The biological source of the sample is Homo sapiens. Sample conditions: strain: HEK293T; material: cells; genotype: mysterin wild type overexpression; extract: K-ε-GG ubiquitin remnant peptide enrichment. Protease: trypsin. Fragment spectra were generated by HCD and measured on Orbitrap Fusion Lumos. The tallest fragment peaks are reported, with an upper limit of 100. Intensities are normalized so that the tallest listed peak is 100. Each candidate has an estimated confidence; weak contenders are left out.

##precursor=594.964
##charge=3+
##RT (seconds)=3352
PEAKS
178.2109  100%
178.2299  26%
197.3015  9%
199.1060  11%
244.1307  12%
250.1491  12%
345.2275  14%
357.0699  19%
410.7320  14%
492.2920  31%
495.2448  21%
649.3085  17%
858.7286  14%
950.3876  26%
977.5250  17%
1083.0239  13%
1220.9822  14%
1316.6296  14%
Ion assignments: 345.2275 -> y3 +AVR, 492.2920 -> y4 +F, 950.3876 -> b8
Putative IDs:
* FRTDEADDVK[+114.0429]FAVR: tentative, 60%
Neutral mass: 1781.870 Da